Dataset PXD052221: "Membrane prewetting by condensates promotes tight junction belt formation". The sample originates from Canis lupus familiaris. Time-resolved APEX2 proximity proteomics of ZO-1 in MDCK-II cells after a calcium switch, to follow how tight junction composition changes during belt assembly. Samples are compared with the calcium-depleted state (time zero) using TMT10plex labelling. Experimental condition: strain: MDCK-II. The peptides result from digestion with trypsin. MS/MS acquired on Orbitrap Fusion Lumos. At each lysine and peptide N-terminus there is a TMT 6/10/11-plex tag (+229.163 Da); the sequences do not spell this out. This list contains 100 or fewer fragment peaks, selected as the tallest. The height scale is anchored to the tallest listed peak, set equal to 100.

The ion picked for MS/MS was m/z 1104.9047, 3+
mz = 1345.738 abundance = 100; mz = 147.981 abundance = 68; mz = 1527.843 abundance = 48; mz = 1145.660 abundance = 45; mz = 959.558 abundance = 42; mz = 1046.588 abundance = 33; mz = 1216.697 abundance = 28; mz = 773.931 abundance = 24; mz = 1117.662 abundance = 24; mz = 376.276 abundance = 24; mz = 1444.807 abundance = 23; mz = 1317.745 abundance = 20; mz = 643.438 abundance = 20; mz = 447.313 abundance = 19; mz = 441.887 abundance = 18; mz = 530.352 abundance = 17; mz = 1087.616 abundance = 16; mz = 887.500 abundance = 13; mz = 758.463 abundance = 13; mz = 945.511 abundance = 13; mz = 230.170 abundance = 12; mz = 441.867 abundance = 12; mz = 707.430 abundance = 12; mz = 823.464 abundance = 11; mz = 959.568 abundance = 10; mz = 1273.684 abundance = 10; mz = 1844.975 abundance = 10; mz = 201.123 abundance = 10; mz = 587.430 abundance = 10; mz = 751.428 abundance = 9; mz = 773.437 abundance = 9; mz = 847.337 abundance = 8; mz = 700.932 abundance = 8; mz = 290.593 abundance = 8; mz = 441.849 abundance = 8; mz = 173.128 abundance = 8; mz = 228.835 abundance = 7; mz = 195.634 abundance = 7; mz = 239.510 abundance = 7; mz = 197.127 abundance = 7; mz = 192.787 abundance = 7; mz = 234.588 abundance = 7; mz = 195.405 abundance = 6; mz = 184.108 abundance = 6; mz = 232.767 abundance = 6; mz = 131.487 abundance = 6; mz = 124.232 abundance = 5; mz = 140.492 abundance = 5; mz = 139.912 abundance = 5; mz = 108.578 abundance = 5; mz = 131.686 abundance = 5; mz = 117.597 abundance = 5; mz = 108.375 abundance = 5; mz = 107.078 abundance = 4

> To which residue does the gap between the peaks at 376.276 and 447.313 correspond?
A gap of 71.037 fits alanine (A), residue mass 71.037.

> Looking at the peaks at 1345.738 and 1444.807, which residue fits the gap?
They sit 99.069 apart, and that matches valine (V) (residue mass 99.068).

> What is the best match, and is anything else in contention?
1) KQEDSVAEVTVEDSGESLEDLM[Oxidation]AK [very high, 99%]

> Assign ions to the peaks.
173.128 -> int(VT-28) | 201.123 -> int(VT) | 230.170 -> tag ion | 376.276 -> y1 | 447.313 -> y2 | 530.352 -> y3-64 | 587.430 -> b1 | 643.438 -> y4-64 | 707.430 -> y4 | 758.463 -> y5-64 | 773.437 -> b10^2 | 887.500 -> y6-64 | 959.558 -> b4 | 1046.588 -> b5 | 1087.616 -> y8-64 | 1117.662 -> a6 | 1145.660 -> b6 | 1216.697 -> b7 | 1273.684 -> y10-64 | 1317.745 -> a8 | 1345.738 -> b8 | 1444.807 -> b9 | 1527.843 -> b10-18

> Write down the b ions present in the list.
b1, b4, b5, b6, b7, b8, b9 and b10.

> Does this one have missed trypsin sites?
The sequence shows 1: after K1.